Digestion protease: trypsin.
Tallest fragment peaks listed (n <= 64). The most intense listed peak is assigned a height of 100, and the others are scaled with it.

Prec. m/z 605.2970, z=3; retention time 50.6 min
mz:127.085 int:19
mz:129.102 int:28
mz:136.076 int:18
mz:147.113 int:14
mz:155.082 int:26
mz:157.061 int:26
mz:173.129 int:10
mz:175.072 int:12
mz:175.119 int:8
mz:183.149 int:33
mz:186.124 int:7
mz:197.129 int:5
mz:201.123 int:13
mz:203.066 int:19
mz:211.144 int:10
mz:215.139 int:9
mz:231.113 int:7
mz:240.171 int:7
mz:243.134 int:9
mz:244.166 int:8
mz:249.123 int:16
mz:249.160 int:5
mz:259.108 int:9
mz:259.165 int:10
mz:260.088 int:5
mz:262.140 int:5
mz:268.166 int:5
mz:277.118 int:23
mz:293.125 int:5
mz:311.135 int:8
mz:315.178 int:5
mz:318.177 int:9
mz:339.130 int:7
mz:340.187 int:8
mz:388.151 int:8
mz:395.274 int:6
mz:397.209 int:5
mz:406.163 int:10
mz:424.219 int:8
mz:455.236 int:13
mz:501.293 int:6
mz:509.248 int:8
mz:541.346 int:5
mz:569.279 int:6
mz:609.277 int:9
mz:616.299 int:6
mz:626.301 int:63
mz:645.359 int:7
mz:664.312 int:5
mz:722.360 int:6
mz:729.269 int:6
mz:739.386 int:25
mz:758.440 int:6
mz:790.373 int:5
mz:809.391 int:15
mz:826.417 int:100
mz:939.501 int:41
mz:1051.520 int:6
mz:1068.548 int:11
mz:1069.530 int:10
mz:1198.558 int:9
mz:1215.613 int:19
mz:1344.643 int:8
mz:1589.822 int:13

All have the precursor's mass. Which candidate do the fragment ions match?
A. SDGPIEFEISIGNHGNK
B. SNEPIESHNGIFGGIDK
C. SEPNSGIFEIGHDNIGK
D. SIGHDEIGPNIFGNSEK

(A)
Looking at matched b and y ions, we get 13 for A, 2 for B, 1 for C and 3 for D.

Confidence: very strong
Ion assignments: internal GP-28 (127.085), y1-18 (129.102), y1 (147.113), internal GP (155.082), internal IS-28 (173.129), a2 (175.072), internal PI-28 (183.149), internal IS (201.123), b2 (203.066), internal PI (211.144), internal IE-28 (215.139), internal IE (243.134), internal EF-28 (249.123), internal EF-18 (259.108), b3 (260.088), internal GPI (268.166), internal EF (277.118), y3 (318.177), b4-18 (339.130), internal PIE (340.187), internal EFE-18 (388.151), internal GPIE (397.209), internal EFE (406.163), y4 (455.236), y5 (569.279), y6-17 (609.277), internal PIEFE (616.299), y6 (626.301), y12-17^2 (664.312), y7-17 (722.360), y7 (739.386), y8-17 (809.391), y8 (826.417), y9 (939.501), y10-17 (1051.520), y10 (1068.548), y11 (1215.613), y12 (1344.643)